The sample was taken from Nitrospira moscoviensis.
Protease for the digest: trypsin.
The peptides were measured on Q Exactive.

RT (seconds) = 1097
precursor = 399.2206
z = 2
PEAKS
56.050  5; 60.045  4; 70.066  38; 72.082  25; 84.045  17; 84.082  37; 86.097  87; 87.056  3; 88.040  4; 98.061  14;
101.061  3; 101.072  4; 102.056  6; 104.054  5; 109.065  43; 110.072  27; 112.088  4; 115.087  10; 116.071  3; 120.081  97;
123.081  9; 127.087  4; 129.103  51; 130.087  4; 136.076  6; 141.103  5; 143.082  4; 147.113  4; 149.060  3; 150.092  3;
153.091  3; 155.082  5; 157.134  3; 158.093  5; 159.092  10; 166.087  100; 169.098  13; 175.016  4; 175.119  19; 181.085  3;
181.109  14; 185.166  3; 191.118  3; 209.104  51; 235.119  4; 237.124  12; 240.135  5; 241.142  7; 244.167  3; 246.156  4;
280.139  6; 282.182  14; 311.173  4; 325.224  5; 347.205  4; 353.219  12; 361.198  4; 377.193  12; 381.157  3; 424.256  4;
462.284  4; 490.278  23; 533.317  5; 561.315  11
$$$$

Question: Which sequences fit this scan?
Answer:
* HAPALAAF (fairly high, 95%)

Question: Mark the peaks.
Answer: 70.066 is P immonium; 86.097 is L/I immonium; 110.072 is H immonium; 115.087 is internal AA-CO; 120.081 is F immonium; 141.103 is internal AP-CO; 143.082 is internal AA; 166.087 is y1; 169.098 is internal AP; 181.109 is a2; 209.104 is b2; 237.124 is y2; 240.135 is internal APA; 282.182 is internal PAL; 353.219 is internal APAL; 377.193 is b4; 424.256 is internal PALAA; 462.284 is a5; 490.278 is b5; 533.317 is a6; 561.315 is b6

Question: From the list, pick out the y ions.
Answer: y1 and y2.